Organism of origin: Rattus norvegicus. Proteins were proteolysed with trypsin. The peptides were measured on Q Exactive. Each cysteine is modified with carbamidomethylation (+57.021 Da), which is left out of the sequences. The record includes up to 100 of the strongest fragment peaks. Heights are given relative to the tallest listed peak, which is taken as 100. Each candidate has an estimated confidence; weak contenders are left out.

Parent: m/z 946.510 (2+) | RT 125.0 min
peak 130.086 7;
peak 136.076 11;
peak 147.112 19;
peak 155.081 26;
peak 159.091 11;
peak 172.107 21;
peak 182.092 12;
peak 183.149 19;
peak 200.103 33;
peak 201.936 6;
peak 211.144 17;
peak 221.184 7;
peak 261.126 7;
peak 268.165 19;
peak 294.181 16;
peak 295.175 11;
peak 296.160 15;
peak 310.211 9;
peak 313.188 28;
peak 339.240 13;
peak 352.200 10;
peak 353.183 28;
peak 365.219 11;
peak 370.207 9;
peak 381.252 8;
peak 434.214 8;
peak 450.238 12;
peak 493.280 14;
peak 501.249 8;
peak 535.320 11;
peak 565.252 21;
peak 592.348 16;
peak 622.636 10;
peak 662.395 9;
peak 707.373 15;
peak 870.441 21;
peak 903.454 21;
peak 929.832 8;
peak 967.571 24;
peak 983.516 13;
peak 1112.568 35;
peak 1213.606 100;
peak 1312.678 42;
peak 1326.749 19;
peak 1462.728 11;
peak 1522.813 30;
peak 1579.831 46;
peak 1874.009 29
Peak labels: y1 (147.112), y2 (294.181), y3 (365.219), y4 (493.280), y5 (592.348), y6 (707.373), y7 (870.441), y8 (983.516), y9 (1112.568), y10 (1213.606), y11 (1312.678), y13 (1522.813), y14 (1579.831), b2 (200.103), b3 (313.188), b4 (370.207), y1-NH3 (130.086), b2-H2O (182.092), b3-H2O (295.175), b3-NH3 (296.160), b4-H2O (352.200), b4-NH3 (353.183), b5-NH3 (450.238), b7-NH3 (662.395), a2 (172.107), internal GP (155.081), internal PL-CO (183.149), internal PL (211.144), internal LGP (268.165), internal PLV (310.211), internal LGPL (381.252), Y immonium (136.076)
Proposed peptide: QALGPLVTELYDVQAFK
Est. probability: 99%
Calculated monoisotopic mass: 1891.0091 Da
Share of listed intensity explained: 76%
Source protein: Uridine 5'-monophosphate synthase (Umps, A0ABK0M2N2)
Neutral mass: 1891.005 Da